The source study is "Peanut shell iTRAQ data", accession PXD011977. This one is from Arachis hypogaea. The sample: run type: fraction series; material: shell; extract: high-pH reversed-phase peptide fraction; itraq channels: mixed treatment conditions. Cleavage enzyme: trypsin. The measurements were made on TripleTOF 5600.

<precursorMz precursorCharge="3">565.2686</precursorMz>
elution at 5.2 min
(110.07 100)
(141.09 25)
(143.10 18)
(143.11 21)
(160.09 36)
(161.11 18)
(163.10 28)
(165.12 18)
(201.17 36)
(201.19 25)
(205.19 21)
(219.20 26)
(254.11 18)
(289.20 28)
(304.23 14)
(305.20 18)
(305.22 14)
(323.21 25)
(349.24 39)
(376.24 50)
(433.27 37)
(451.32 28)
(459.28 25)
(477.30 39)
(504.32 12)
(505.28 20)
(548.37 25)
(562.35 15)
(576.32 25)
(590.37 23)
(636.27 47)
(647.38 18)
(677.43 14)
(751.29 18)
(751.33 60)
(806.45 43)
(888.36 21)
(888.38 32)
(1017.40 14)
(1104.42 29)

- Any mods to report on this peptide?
  The answer is yes: an iTRAQ 8-plex tag on the N-terminus.

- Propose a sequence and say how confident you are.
  (itraq8)-ATLSEHDNEMSR - almost certain, 99%

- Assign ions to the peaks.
  110.07	immonium H
376.24	b1
459.28	b2-H2O
477.30	b2
590.37	b3
636.27	y5
677.43	b4
751.29	y6
806.45	b5
888.36	y7
1017.40	y8
1104.42	y9

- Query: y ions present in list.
  y5, y6, y7, y8 and y9.

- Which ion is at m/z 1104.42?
  m/z 1104.42 is due to y9, that is, the last 9 residues (SEHDNEMSR), charge 1+.

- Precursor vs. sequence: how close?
  Taking 565.2754 as the calculated m/z, the error equals -12.0 ppm.

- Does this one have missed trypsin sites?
  None were missed.